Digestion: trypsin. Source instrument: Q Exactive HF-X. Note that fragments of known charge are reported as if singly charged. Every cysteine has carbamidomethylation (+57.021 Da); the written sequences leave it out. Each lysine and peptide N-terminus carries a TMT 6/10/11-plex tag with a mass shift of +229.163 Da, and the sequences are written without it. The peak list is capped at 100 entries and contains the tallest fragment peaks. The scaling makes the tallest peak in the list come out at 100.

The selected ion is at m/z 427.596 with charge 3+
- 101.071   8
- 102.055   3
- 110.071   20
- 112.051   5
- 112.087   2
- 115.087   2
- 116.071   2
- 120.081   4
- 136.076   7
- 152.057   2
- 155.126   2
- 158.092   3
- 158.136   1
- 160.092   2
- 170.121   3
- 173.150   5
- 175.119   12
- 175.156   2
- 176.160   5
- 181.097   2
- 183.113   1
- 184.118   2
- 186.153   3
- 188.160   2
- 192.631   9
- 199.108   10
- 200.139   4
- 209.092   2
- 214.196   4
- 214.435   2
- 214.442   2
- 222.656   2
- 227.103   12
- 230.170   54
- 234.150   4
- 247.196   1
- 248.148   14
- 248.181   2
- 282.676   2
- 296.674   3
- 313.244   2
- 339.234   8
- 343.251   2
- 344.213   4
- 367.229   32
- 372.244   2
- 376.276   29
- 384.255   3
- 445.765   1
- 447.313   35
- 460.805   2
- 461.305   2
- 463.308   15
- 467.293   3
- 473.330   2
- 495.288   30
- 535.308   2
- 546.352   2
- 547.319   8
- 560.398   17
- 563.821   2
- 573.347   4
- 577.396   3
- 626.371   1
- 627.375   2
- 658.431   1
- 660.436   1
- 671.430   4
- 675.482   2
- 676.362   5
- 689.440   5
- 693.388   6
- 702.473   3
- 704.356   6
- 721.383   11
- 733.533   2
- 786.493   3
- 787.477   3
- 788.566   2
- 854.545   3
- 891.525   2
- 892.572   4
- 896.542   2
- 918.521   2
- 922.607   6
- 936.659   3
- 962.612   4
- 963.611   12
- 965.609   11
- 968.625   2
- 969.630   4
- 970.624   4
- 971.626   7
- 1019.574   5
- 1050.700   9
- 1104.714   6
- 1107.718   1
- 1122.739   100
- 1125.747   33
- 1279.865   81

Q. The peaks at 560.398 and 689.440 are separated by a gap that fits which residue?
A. Peak-to-peak difference 129.042; matches glutamate (E), residue mass 129.043.

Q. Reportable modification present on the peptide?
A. No modification to report.

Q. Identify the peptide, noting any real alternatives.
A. HQPELAK
Posterior probability: 99%
Next best: none in contention

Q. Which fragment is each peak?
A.
y(1): 376.28
y(2): 447.31
y(3): 560.40
y(4): 689.44
y(5): 786.49
b(1): 367.23
b(1)++: 184.12
b(2): 495.29
b(2)++: 248.15
b(3)++: 296.67
b(4): 721.38
y(4)-H2O: 671.43
y(6)-H2O: 896.54
b(4)-NH3: 704.36
a(1): 339.23
a(2): 467.29
a(4): 693.39
immonium Q: 101.07
immonium E: 102.06
immonium H: 110.07
whole tag: 230.17

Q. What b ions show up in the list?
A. b1, b2, b3 and b4.